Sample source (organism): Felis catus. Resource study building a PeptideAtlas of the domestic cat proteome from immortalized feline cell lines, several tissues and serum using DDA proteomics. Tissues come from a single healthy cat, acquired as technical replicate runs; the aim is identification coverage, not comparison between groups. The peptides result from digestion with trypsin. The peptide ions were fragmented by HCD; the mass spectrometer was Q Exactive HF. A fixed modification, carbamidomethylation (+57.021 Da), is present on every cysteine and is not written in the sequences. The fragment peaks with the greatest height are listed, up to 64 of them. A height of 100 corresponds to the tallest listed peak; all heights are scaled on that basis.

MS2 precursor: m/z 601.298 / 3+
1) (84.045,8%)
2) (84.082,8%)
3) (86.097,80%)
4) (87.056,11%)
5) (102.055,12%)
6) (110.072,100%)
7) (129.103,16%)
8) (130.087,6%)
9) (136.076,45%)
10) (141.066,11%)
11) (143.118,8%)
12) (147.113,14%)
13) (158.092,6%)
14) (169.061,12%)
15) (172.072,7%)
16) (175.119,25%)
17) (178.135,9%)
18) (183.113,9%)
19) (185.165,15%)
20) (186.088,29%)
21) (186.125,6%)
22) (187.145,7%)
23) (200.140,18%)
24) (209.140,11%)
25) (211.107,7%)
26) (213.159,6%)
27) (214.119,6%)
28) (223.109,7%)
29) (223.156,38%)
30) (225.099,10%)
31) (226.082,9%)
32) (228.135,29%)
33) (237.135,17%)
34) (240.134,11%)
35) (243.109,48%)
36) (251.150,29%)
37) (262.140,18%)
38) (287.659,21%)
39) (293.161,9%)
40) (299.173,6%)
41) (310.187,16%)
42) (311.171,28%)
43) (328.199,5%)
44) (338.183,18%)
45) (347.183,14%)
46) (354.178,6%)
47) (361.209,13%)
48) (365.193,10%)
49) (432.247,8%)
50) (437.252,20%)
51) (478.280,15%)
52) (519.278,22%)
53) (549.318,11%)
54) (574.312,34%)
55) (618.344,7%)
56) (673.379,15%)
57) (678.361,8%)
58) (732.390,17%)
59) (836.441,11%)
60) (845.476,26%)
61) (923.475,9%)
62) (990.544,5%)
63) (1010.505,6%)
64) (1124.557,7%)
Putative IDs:
1. HLNLAENSSYVHVYR (99%)
Modified residues: none
Chemical formula: C80H120N24O24
Calculated monoisotopic mass: 1800.8907 Da
Bond coverage: 13 of 14
Protein: F-BAR domain-containing protein (PACSIN1, A0ABI8A0G8)
Protein positions: 255-269
Organism: Felis catus
Measured neutral mass: 1800.872 Da
Residues the ladder does not order: H1-L2
Assignments:
- 84.045: Imm-E-H2O
- 86.097: Imm-L/I
- 87.056: Imm-N
- 102.055: Imm-E
- 110.072: Imm-H
- 136.076: Imm-Y
- 158.092: y1-NH3
- 175.119: y1
- 200.140: internal LN-CO
- 209.140: internal VH-CO
- 223.156: a2
- 228.135: internal LN
- 237.135: internal VH
- 251.150: b2
- 287.659: y4++
- 299.173: internal NLA
- 338.183: y2
- 347.183: b3-H2O
- 365.193: b3
- 437.252: y3
- 478.280: b4
- 549.318: b5
- 574.312: y4
- 673.379: y5
- 678.361: b6
- 836.441: y6
- 923.475: y7
- 1010.505: y8
- 1124.557: y9